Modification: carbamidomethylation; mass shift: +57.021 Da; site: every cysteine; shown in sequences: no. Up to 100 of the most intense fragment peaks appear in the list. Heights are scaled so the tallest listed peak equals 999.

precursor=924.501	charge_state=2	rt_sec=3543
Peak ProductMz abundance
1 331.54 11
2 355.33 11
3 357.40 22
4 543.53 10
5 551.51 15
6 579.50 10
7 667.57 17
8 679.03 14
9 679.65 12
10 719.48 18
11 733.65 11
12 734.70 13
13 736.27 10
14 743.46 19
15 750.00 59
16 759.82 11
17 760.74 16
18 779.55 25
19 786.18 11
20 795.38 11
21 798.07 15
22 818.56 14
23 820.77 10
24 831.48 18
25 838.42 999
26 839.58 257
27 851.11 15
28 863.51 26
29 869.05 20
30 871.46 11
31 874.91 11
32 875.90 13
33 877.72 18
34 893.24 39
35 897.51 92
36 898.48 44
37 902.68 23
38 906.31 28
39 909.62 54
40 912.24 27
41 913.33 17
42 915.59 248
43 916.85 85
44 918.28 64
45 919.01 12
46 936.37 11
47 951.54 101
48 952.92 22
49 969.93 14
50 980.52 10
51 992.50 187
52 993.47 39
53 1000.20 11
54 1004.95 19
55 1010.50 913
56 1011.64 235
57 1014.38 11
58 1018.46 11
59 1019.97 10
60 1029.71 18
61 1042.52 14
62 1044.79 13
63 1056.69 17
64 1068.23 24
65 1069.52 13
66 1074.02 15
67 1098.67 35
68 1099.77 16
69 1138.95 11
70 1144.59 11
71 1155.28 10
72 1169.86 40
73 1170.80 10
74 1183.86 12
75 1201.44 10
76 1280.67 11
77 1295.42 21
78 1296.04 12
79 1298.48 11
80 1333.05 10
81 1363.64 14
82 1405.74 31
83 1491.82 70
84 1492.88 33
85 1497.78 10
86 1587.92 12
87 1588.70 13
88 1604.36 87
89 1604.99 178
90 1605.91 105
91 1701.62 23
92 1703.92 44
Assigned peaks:
y3 357.40
y7 838.42
y8 951.54
y9 1098.67
y10 1169.86
b8 897.51
b9 1010.50
b13 1491.82
b14 1604.99
b9-H2O 992.50
parent-H2O^2 915.59
y7 13C 839.58
b8 13C 898.48
b9-H2O 13C 993.47
b9 13C 1011.64
y9 13C 1099.77
y10 13C 1170.80
b13 13C 1492.88
b14 13C 1605.91
Peptide: VLSDTYAFIPPTWIPK (50%) / VISDTYAFIPPTWIPK (50%)
The sequence fits with Ile and with Leu.
Measured neutral mass: 1846.987 Da

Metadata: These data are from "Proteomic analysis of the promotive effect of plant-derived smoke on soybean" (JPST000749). Recorded for this sample: organism: Glycine max (soybean). Proteolysis was carried out with trypsin. Spectrometer: LTQ Orbitrap. Fragment m/z values are accurate only to about 0.5.